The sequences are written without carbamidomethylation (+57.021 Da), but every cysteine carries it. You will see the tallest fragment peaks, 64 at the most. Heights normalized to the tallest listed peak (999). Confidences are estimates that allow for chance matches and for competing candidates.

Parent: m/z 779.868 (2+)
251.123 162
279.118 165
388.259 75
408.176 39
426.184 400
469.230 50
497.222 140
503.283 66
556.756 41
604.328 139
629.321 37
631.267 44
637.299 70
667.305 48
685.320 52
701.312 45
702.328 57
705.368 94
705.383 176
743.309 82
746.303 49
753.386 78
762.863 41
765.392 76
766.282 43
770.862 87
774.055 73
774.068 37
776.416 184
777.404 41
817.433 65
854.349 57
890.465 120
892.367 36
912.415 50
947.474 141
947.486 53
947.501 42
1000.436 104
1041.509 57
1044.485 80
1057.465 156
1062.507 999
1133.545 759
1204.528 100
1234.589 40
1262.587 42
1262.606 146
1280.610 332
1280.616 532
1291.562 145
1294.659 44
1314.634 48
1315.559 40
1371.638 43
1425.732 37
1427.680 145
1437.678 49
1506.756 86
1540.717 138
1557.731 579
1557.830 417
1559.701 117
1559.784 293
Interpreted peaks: 388.259 = y_4; 503.283 = y_5; 604.328 = y_6; 705.383 = y_7; 776.416 = y_8; 890.465 = y_9; 947.474 = y_10; 1062.507 = y_11; 1133.545 = y_12; 1280.610 = y_13; 1427.680 = y_14; 279.118 = b_2; 426.184 = b_3; 497.222 = b_4; 854.349 = b_8; 1044.485 = y_11-H2O; 1262.606 = y_13-H2O; 408.176 = b_3-H2O; 766.282 = b_7-NH3; 251.123 = a_2; 469.230 = a_4; 770.862 = p-H2O^2
Putative peptide: MFFAN(+0.98)GNATTDAIGK
Conf.: very high, 99%
Elemental formula: C68H103N17O23S; Calculated mass: 1557.7133 Da; Matched intensity: 51%; Cleavages seen: 11 of 14; From protein: Phosphoribosylamine--glycine ligase (purD, A0A3M7LCL0); Stretches of unproven order: A12-K15

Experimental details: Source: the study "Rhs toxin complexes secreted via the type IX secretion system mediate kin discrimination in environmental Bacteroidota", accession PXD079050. Sample species: Chryseobacterium nematophagum. Sample conditions: material: culture supernatant (secreted proteins); time: overnight culture; extract: TCA precipitation. Protease: trypsin. Instrument = timsTOF HT.